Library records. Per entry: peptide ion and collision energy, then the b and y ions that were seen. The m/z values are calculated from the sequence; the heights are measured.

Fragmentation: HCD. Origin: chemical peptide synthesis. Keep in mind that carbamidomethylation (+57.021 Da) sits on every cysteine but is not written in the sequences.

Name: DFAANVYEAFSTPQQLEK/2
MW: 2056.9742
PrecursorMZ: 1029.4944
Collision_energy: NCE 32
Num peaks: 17
147.113 3 y1
263.103 40 b2
276.155 7 y2
334.140 50 b3
389.239 8 y3
405.177 16 b4
517.298 10 y4
519.220 13 b5
618.288 32 b6
742.409 100 y6
843.457 24 y7
930.489 32 y8
1077.557 28 y9
1148.595 27 y10
1277.637 18 y11
1440.701 32 y12
1539.769 3 y13

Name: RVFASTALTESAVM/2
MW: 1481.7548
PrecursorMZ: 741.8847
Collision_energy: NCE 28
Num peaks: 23
150.058 22 y1
249.127 54 y2
256.177 1 b2
320.164 1 y3
367.203 13 b7²⁺
403.245 3 b3
407.196 3 y4
423.745 32 b8²⁺
474.269 78 b9²⁺
538.790 21 b10²⁺
561.314 4 b5
582.306 31 b11²⁺
617.825 7 b12²⁺
637.286 3 y6
662.362 9 b6
667.359 6 b13²⁺
733.399 40 b7
846.483 90 b8
947.531 31 b9
1076.573 24 b10
1163.605 12 b11
1234.643 100 b12
1333.711 7 b13

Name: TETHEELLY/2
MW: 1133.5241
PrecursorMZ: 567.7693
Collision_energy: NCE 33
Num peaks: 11
182.081 100 y1
231.098 3 b2
235.106 4 b4²⁺
295.165 17 y2
364.148 8 b6²⁺
420.690 2 b7²⁺
469.204 16 b4
598.247 28 b5
727.289 99 b6
840.373 100 b7
953.457 17 b8

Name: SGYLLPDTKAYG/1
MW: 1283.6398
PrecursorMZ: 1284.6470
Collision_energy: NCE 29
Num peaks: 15
308.124 36 b3
421.208 33 b4
438.235 10 y4
534.292 18 b5
539.282 19 y5
631.345 2 b6
654.309 2 y6
751.362 100 y7
847.420 5 b8
864.446 15 y8
975.515 5 b9
977.530 4 y9
1046.552 33 b10
1140.594 3 y10
1209.615 23 b11

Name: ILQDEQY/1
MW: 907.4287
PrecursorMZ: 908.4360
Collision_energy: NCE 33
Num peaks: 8
182.081 23 y1
227.175 100 b2
310.140 38 y2
355.234 51 b3
470.261 49 b4
599.304 27 b5
682.268 17 y5
727.362 14 b6

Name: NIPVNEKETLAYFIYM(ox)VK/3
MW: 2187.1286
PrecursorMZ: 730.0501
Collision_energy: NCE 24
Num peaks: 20
147.113 2 y1
228.134 22 b2
393.217 2 y3
408.720 3 y6²⁺
490.252 3 y7²⁺
556.280 9 y4
605.327 2 b11²⁺
632.836 1 y10²⁺
669.364 10 y5
686.859 1 b12²⁺
697.357 1 y11²⁺
816.432 14 y6
882.948 5 y14²⁺
932.482 1 y15²⁺
971.985 1 b16²⁺
979.496 9 y7
981.008 100 y16²⁺
1050.533 6 y8
1209.647 2 b11
1393.707 1 y11

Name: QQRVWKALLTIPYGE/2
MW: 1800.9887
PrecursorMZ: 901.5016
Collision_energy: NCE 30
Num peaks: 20
148.060 2 y1
205.082 2 y2
368.145 12 y3
413.226 2 b3
449.256 2 b7²⁺
465.198 100 y4
505.798 3 b8²⁺
512.294 4 b4
562.340 2 b9²⁺
578.282 7 y5
612.864 4 b10²⁺
669.406 4 b11²⁺
698.373 7 b5
717.933 1 b12²⁺
826.468 6 b6
897.505 4 b7
1010.589 5 b8
1123.673 6 b9
1224.721 6 b10
1337.805 33 b11

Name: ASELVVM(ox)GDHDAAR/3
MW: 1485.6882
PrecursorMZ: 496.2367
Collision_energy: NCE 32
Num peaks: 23
159.076 25 b2
175.119 9 y1
246.156 3 y2
285.143 6 y5²⁺
288.119 19 b3
317.193 18 y3
342.657 2 y6²⁺
371.167 14 y7²⁺
401.203 8 b4
432.220 11 y4
444.685 65 y8²⁺
494.219 100 y9²⁺
500.271 1 b5
543.753 54 y10²⁺
569.279 26 y5
600.296 31 y11²⁺
664.817 8 y12²⁺
684.306 6 y6
708.333 5 y13²⁺
741.327 50 y7
888.363 25 y8
987.431 16 y9
1086.500 3 y10

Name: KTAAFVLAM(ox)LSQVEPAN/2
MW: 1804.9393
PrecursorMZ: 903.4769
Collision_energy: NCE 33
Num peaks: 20
133.061 10 y1
204.098 23 y2
301.151 100 y3
372.224 3 b4
401.745 2 b8²⁺
430.193 6 y4
475.262 4 b9²⁺
519.293 5 b5
575.320 2 b11²⁺
618.361 10 b6
639.350 1 b12²⁺
688.884 2 b13²⁺
731.445 8 b7
802.482 7 b8
949.518 5 b9
1062.602 4 b10
1149.634 2 b11
1277.692 3 b12
1376.761 2 b13
1505.803 2 b14